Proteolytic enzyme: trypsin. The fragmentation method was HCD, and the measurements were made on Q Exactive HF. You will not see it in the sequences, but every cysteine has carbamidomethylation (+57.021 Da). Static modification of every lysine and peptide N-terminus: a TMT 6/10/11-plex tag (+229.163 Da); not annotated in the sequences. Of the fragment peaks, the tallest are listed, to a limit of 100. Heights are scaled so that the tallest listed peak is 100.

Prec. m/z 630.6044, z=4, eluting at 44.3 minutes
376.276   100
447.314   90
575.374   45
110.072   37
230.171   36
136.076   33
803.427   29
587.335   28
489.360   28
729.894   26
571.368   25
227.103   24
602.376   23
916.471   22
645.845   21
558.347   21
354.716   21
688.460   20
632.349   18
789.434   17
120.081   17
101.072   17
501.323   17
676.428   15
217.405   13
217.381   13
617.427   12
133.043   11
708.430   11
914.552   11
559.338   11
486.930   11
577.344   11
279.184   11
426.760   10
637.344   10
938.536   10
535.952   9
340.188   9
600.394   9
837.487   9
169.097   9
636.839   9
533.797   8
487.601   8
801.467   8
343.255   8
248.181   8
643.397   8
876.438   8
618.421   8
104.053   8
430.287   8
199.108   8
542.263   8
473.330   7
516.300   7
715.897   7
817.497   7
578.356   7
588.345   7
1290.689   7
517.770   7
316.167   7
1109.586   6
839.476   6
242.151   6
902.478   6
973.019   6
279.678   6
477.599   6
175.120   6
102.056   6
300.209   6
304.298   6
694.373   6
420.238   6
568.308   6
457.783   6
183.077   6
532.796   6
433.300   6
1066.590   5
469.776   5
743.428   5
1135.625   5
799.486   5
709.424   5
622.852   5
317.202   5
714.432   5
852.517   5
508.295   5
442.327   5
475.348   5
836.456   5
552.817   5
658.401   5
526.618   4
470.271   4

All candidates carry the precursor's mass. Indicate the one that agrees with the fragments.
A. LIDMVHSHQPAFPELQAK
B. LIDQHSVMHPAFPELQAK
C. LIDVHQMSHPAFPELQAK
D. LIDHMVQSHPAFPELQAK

Choice D, LIDHMVQSHPAFPELQAK.

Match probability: 0.99
Peak labels: 376.276 [y1]; 447.314 [y2]; 575.374 [y3]; 110.072 [immonium H]; 230.171 [tag ion]; 803.427 [b12(2+)]; 729.894 [b11(2+)]; 571.368 [b3]; 227.103 [PE internal]; 916.471 [b14(2+)]; 645.845 [b9(2+)]; 558.347 [y3-17]; 354.716 [b4(2+)]; 688.460 [y4]; 120.081 [immonium F]; 101.072 [immonium Q]; 708.430 [b4]; 914.552 [y6]; 486.930 [b11(3+)]; 637.344 [b9-18(2+) M+1]; 938.536 [b6]; 535.952 [b12(3+)]; 340.188 [PEL internal]; 169.097 [PA internal]; 636.839 [b9-18(2+)]; 533.797 [b7(2+)]; 343.255 [b1]; 104.053 [immonium M]; 430.287 [y2-17]; 199.108 [PE-28 internal]; 542.263 [PAFPE internal]; 817.497 [y5]; 1290.689 [b9]; 316.167 [PAF internal]; 839.476 [b5]; 242.151 [LQ internal]; 973.019 [b15(2+)]; 279.678 [y3-17(2+)]; 102.056 [immonium E]; 694.373 [b10(2+)]; 420.238 [b5(2+)]; 568.308 [b13(3+)]; 457.783 [y6(2+)]; 1066.590 [b7]; 469.776 [b6(2+)]; 1135.625 [b8-18]; 799.486 [y5-18]